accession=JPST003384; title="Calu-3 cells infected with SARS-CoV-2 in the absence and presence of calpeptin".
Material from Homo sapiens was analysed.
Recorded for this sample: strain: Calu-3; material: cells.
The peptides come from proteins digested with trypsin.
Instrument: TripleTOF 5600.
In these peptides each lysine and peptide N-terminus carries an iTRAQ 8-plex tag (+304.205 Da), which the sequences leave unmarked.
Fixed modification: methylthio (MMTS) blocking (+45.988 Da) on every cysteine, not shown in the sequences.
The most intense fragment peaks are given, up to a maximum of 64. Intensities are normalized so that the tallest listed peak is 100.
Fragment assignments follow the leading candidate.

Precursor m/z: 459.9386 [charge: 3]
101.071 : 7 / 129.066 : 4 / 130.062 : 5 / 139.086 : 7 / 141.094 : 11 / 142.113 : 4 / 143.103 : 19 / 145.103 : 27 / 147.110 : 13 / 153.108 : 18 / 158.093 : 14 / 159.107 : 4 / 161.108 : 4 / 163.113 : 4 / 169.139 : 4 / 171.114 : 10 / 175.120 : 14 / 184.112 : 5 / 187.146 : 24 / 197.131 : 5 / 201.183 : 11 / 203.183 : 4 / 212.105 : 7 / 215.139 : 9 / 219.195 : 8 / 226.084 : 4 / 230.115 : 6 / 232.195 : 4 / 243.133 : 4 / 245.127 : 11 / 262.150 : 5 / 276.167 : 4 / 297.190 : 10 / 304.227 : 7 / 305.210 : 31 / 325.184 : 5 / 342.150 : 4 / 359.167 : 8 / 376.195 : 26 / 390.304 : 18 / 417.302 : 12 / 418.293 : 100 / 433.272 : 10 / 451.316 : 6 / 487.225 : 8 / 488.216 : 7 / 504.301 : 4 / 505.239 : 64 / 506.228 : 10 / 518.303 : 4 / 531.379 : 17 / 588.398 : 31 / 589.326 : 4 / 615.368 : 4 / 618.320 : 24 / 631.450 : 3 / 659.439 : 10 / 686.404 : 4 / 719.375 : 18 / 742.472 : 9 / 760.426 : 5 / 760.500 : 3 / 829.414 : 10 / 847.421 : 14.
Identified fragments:
ion	m/z
y_1	175.12
y_2	262.15
y_3	376.20
y_4	505.24
y_5	618.32
y_6	719.38
y_8	847.42
b_1	418.29
b_2	531.38
b_3	588.40
b_4	659.44
b_5	760.50
y_1-NH3	158.09
y_2-NH3	245.13
y_3-NH3	359.17
y_4-H2O	487.23
y_4-NH3	488.22
y_8-H2O	829.41
b_5-H2O	742.47
a_1	390.30
internal GA-CO	101.07
internal GA	129.07
internal LG	171.11
internal TI-CO	187.15
internal GAT-H2O	212.11
internal TI	215.14
internal GAT	230.12
internal IE	243.13
tag ion	305.21
Rank 1: ILGATIENSR [confident]
Modified residues: only the fixed ones; Monoisotopic mass: 1376.7930 Da; Mass error: +0.7 ppm; Explained intensity: 67%; Bonds covered: 9 of 9; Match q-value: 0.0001; Taxon: Homo sapiens; Neutral mass: 1376.794 Da; Stretches of unproven order: none